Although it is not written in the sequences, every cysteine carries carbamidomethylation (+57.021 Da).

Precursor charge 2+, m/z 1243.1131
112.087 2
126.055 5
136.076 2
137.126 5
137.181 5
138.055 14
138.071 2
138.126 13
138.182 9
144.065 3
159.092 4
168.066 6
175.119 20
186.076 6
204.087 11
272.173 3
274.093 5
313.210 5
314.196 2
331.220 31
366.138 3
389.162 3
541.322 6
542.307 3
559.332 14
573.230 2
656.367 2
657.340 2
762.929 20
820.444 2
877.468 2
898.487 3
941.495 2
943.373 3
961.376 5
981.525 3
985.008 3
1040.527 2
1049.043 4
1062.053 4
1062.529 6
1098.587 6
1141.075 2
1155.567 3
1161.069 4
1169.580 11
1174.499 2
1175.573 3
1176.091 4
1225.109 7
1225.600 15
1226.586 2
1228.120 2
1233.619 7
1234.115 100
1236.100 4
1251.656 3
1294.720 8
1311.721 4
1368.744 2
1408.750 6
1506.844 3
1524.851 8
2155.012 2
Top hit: W[+15.9949]WQSQNDVNPVSLQLDLDRR
Conf.: 0.35
Lower-ranked matches: WW[+15.9949]QSQNDVNPVSLQLDLDRR (confidence 0.35)
Ions assigned under the best match:
m/z 175.119: y1
m/z 331.220: y2
m/z 559.332: y4
m/z 656.367: y11 2+
m/z 1524.851: y13
m/z 762.929: y13 2+
m/z 820.444: y14 2+
m/z 877.468: y15 2+
m/z 941.495: y16 2+
m/z 985.008: y17 2+
m/z 1049.043: y18 2+
m/z 389.162: b2
m/z 961.376: b7
m/z 1174.499: b9
m/z 2155.012: b18
m/z 313.210: y2-H2O
m/z 314.196: y2-NH3
m/z 541.322: y4-H2O
m/z 542.307: y4-NH3
m/z 1098.587: y9-NH3
m/z 1294.720: y11-NH3
m/z 1408.750: y12-NH3
m/z 1506.844: y13-H2O
m/z 1040.527: y18-NH3 2+
m/z 943.373: b7-H2O
m/z 1234.115: prec-H2O 2+
m/z 112.087: imm(R-NH3)
m/z 159.092: imm(W)

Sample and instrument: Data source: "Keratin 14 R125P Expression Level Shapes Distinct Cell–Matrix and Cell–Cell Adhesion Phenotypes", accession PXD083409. Species of origin: Homo sapiens. The sample: material: integrin adhesion complexes from keratinocytes; time: 72 h culture; extract: DTBP-crosslinked integrin adhesion complex isolation, in-gel trypsin digestion. Peptides were produced with trypsin as the protease. These spectra were measured on Q Exactive HF.